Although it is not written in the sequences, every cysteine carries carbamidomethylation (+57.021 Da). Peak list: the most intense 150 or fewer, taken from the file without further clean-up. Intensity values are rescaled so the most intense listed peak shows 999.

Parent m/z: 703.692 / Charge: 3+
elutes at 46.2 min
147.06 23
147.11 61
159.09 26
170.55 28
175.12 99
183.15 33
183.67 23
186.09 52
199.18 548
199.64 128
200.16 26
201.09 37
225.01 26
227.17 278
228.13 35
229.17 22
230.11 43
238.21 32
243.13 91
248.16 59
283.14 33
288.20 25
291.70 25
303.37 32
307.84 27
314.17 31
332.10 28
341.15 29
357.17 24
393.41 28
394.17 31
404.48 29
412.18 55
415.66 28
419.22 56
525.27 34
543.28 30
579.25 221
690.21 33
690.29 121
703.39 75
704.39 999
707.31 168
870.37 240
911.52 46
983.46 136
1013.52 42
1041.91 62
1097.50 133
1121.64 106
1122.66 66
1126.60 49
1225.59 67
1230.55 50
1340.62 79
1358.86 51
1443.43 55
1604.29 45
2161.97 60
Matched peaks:
mz,ion
199.18,a2
227.17,b2
870.37,y7
579.25,y5
707.31,y6
983.46,y8
1097.50,y9
690.29,y6-NH3
243.13,int LE
1340.62,y11
1225.59,y10
147.11,y1
248.16,y2
419.22,y4
1126.60,b10
230.11,int TQ
201.09,int EA
228.13,int NL
314.17,int LEA
332.10,int CGN
357.17,int QLD
Call: ILEATQLDKNLYQCGNTK - 99%
Theoretical neutral mass: 2108.0572 Da; Intensity explained: 49%; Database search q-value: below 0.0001; Neutral mass: 2108.054 Da

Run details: Sample: Schistosoma mansoni. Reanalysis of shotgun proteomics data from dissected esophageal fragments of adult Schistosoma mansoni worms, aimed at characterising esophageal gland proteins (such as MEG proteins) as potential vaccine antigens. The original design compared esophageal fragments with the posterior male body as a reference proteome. Digestion of the proteins employed trypsin. The measurements were made on Q Exactive HF.